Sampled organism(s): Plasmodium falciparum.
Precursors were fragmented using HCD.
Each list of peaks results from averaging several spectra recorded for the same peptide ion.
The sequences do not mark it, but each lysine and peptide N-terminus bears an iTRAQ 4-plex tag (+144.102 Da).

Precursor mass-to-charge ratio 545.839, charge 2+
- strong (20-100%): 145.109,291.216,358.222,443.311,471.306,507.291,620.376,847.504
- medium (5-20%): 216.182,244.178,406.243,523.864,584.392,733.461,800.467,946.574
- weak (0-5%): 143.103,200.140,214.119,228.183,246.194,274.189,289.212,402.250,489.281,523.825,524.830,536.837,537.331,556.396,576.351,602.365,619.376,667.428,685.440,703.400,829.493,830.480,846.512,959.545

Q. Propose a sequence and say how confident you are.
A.
* VNILTDK	very high

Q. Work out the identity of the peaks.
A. 145.109 intact tag, 216.182 a1, 244.178 b1, 274.189 y1-NH3, 291.216 y1, 358.222 b2, 406.243 y2, 443.311 a3, 471.306 b3, 489.281 y3-H2O, 507.291 y3, 536.837 prec-H2O^2+, 537.331 prec-NH3^2+, 556.396 a4, 584.392 b4, 602.365 y4-H2O, 620.376 y4, 667.428 b5-H2O, 685.440 b5, 733.461 y5, 800.467 b6, 829.493 y6-H2O, 830.480 y6-NH3, 847.504 y6

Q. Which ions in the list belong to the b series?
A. b1, b2, b3, b4, b5 and b6.

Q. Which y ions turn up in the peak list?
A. y1, y2, y3, y4, y5 and y6.

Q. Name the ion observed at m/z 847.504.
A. The ion y6 accounts for m/z 847.504: the last 6 residues (NILTDK), charge 1+.